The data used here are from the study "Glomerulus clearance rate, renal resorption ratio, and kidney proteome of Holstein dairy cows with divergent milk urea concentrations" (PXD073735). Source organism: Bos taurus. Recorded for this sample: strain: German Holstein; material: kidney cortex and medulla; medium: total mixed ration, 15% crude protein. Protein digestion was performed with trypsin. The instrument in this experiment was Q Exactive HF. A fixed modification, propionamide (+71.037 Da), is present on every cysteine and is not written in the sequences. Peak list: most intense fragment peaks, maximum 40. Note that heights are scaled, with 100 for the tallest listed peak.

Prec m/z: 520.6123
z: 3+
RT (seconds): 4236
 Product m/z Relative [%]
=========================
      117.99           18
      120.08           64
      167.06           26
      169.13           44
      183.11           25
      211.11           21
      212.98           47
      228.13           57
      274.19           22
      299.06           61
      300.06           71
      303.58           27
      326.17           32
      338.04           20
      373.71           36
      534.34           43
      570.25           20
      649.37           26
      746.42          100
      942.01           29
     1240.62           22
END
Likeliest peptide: INPVEFNPDFIVR
Confidence: 90%
Also possible: none found
PTMs: none
Formula: C73H110N18O20
Calculated mass: 1558.8144 Da
Mass error: +0.4 ppm
Share of listed intensity explained: 49%
Cleavages seen: 5 of 12
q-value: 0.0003
From protein: Multifunctional methyltransferase subunit TRM112-like protein (TRMT112, Q2KIA2)
Position in protein: 32-44
Protein's organism: Bos taurus
Order not shown by the fragments: I1-N2, P3-N7, F10-I11, V12-R13
Assignments: 120.08 immonium F, 211.11 b2-NH3+, 228.13 b2+, 274.19 y2+, 326.17 internal PVE, 373.71 y6++, 534.34 y4+, 649.37 y5+, 746.42 y6+